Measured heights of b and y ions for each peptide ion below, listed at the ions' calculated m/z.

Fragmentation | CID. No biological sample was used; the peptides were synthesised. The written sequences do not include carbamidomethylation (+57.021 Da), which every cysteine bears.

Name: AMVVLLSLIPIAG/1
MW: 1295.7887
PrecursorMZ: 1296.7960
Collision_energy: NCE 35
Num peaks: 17
401.222 1 b4
470.297 1 y5
514.306 1 b5
583.381 8 y6
627.390 3 b6
670.413 1 y7
714.422 5 b7
783.497 2 y8
827.506 28 b8
896.582 1 y9
940.590 100 b9
995.650 2 y10
1037.643 3 b10
1094.718 1 y11
1150.727 9 b11
1221.764 36 b12
1225.759 1 y12

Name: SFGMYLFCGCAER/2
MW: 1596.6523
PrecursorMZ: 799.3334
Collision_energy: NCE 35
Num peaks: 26
235.108 1 b2
292.129 10 b3
304.162 4 y2
375.199 6 y3
423.170 6 b4
450.179 1 y7^2
535.229 8 y4
586.233 12 b5
588.252 5 y9^2
592.251 34 y5
653.773 10 y10^2
682.283 35 y11^2
699.317 18 b6
752.281 59 y6
755.817 9 y12^2
846.385 12 b7
899.350 100 y7
1006.416 15 b8
1012.434 57 y8
1063.438 6 b9
1175.497 48 y9
1223.468 5 b10
1294.505 4 b11
1306.538 2 y10
1363.559 9 y11
1423.548 11 b12

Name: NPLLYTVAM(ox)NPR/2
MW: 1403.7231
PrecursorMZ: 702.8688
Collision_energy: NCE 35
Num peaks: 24
212.103 2 b2
272.172 16 y2
325.187 19 b3
352.181 1 y6^2
386.215 27 y3
438.271 31 b4
484.237 2 y8^2
533.250 37 y4
540.779 3 y9^2
597.321 6 y10^2
601.334 22 b5
604.287 100 y5
645.847 16 y11^2
703.356 1 y6
801.451 17 b7
804.403 50 y7
872.488 19 b8
967.467 100 y8
1019.523 23 b9
1080.551 27 y9
1133.566 21 b10
1193.635 2 y10
1230.619 1 b11
1290.688 1 y11

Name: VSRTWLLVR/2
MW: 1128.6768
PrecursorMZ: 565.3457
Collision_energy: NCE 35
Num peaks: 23
175.119 37 y1
187.108 2 b2
222.632 1 b4^2
274.187 8 y2
315.672 4 b5^2
343.209 18 b3
372.214 3 b6^2
387.271 25 y3
394.245 1 y6^2
428.756 4 b7^2
444.257 6 b4
472.295 15 y7^2
478.290 4 b8^2
500.355 25 y4
515.811 10 y8^2
630.336 7 b5
686.435 39 y5
743.420 32 b6
787.482 82 y6
856.504 73 b7
943.584 1 y7
955.572 100 b8
1030.616 1 y8

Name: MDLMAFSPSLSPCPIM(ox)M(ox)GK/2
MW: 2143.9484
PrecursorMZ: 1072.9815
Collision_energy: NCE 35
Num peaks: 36
351.170 1 y3
360.159 5 b3
491.199 2 b4
498.205 6 y4
562.236 4 b5
583.274 2 y10^2
611.289 2 y5
626.790 1 y11^2
675.317 5 y12^2
708.342 18 y6
709.305 29 b6
718.833 6 y13^2
792.367 6 y14^2
796.337 23 b7
868.373 3 y7
893.390 9 b8
893.406 9 y16^2
965.425 63 y8
980.422 7 b9
1007.461 5 y18^2
1052.457 79 y9
1093.506 13 b10
1165.541 8 y10
1180.538 26 b11
1252.573 6 y11
1277.590 1 b12
1349.626 100 y12
1436.658 52 y13
1437.621 53 b13
1583.727 18 y14
1647.758 6 b15
1654.764 6 y15
1785.804 1 y16
1794.793 2 b16
1941.829 2 b17
1998.850 1 b18

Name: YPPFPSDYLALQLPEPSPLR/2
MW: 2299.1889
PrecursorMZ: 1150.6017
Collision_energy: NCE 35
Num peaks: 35
358.176 1 b3
385.256 3 y3
472.288 1 y4
505.245 18 b4
569.341 43 y5
575.335 1 y10^2
602.297 2 b5
667.396 1 y12^2
689.329 3 b6
698.383 3 y6
748.927 2 y13^2
795.436 100 y7
804.356 13 b7
849.957 1 y15^2
898.483 13 y16^2
908.520 51 y8
967.420 7 b8
972.017 3 y17^2
1020.544 34 y18^2
1036.579 29 y9
1080.504 14 b9
1220.700 26 y11
1264.625 15 b11
1333.784 11 y12
1392.683 21 b12
1496.847 35 y13
1505.767 37 b13
1602.820 2 b14
1611.874 4 y14
1698.906 3 y15
1731.863 13 b15
1795.959 62 y16
1828.916 1 b16
1915.948 2 b17
1943.027 4 y17

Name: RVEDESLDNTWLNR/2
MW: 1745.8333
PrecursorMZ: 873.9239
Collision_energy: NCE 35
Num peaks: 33
256.177 1 b2
289.162 1 y2
385.219 12 b3
402.246 4 y3
415.206 1 b7^2
459.725 1 y7^2
500.246 67 b4
516.267 1 y8^2
580.265 2 b10^2
588.325 4 y4
624.304 1 y10^2
629.289 12 b5
673.305 1 b11^2
689.373 4 y5
716.321 3 b6
729.847 1 b12^2
746.339 1 y12^2
795.873 1 y13^2
803.416 100 y6
829.405 7 b7
918.443 5 y7
944.432 91 b8
1031.527 3 y8
1058.475 5 b9
1118.559 19 y9
1159.523 8 b10
1247.601 73 y10
1345.602 9 b11
1362.628 12 y11
1458.686 5 b12
1491.671 4 y12
1572.729 9 b13
1590.740 6 y13

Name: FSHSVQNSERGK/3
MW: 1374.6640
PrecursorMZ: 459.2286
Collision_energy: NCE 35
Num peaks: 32
147.113 1 y1
180.621 3 y3^2
204.134 1 y2
230.103 1 b4^2
235.108 11 b2
245.143 1 y4^2
279.637 3 b5^2
288.659 5 y5^2
343.666 5 b6^2
345.680 4 y6^2
360.235 6 y3
372.167 8 b3
409.709 4 y7^2
444.204 10 b8^2
459.199 1 b4
459.244 1 y8^2
489.278 8 y4
502.760 58 y9^2
508.725 2 b9^2
558.267 5 b5
571.289 100 y10^2
576.310 10 y5
614.805 35 y11^2
615.286 35 b11^2
686.326 2 b6
690.353 11 y6
800.369 1 b7
818.411 1 y7
887.401 1 b8
917.480 1 y8
1004.512 1 y9
1016.443 1 b9

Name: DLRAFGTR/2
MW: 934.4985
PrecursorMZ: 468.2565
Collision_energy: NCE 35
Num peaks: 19
175.119 34 y1
228.632 2 b4^2
229.118 9 b2
240.632 1 y4^2
276.150 3 y5^2
276.167 3 y2
302.166 1 b5^2
330.677 2 b6^2
333.188 22 y3
381.201 5 b7^2
385.219 19 b3
456.257 16 b4
480.257 32 y4
551.294 100 y5
603.325 18 b5
660.346 11 b6
707.395 3 y6
761.394 25 b7
820.479 1 y7

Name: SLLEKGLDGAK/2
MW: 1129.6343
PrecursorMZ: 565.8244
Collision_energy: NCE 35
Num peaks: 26
201.123 18 b2
218.150 3 y2
252.145 1 y5^2
275.171 43 y3
286.176 2 b5^2
314.207 15 b3
344.703 6 y7^2
371.229 3 b7^2
390.198 46 y4
409.224 3 y8^2
443.250 17 b4
457.253 3 b9^2
465.766 100 y9^2
492.772 2 b10^2
503.282 7 y5
522.308 12 y10^2
560.304 25 y6
571.345 2 b5
628.366 5 b6
688.399 46 y7
741.451 17 b7
817.441 43 y8
856.477 38 b8
913.499 4 b9
930.525 33 y9
984.536 8 b10

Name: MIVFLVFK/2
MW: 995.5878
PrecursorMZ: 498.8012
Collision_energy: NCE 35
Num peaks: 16
147.113 1 y1
245.132 31 b2
294.181 4 y2
327.205 1 y5^2
344.200 8 b3
376.739 2 y6^2
393.250 5 y3
433.281 6 y7^2
491.269 4 b4
506.334 3 y4
604.353 2 b5
653.402 20 y5
703.421 3 b6
752.471 100 y6
850.490 3 b7
865.555 10 y7